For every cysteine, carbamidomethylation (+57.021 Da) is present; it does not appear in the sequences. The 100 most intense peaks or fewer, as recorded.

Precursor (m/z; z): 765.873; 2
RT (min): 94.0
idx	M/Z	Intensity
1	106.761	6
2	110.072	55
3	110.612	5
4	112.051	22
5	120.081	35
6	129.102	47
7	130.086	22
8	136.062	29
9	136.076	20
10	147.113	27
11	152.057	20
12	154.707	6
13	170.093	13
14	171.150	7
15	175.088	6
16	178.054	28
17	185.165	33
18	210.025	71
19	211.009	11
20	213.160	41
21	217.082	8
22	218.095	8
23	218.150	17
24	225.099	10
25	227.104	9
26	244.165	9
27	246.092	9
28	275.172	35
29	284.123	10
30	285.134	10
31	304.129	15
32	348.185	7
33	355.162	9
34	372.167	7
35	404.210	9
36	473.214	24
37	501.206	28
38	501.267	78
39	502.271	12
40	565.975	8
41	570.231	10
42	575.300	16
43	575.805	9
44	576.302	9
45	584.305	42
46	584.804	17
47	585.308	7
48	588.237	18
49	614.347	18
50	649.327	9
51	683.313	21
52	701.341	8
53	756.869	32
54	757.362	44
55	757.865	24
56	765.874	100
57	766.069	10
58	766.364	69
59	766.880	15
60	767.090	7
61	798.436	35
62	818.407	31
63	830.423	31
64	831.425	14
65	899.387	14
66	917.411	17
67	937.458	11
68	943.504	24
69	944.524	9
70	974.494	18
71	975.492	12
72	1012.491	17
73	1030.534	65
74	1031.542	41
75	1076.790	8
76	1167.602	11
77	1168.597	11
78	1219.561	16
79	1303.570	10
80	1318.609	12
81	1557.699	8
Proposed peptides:
1) DTFHSISELPEGAK 99%
Theoretical neutral mass: 1529.7362 Da | Share of listed intensity explained: 62% | Cleavages seen: 11 of 13
Peak annotations:
765.874 parent++
501.267 y5
1030.534 y10
110.072 imm. H
129.102 y1-H2O
757.362 parent-NH3++
584.305 y11++
1031.542 y10 isotope
275.172 y3
120.081 imm. F
756.869 parent-H2O++
830.423 y8
501.206 b4
147.113 y1
943.504 y9
757.865 parent-NH3++ isotope
473.214 a4
130.086 y1-NH3
683.313 b6-H2O
588.237 b5
614.347 y6
1012.491 b9-H2O
917.411 b8
218.150 y2
584.804 y11++ isotope
575.300 y11-H2O++
831.425 y8 isotope
899.387 b8-H2O
502.271 y5 isotope
1168.597 y11 isotope
1167.602 y11
284.123 int(PEG)
570.231 b5-H2O
285.134 int(FH)
225.099 int(HS)
575.805 y11-H2O++ isotope
404.210 y4
227.104 int(PE)
355.162 int(PEGA)
576.302 y11-H2O++ 2nd isotope
649.327 y12-NH3++
217.082 b2
372.167 int(FHS)
585.308 y11++ 2nd isotope

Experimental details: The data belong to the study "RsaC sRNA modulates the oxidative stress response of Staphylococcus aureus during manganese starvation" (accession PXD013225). The sample derives from Staphylococcus aureus. Recorded for this sample: material: cytoplasmic proteins; method: label-free nanoLC-MS/MS. Protein cleavage by trypsin.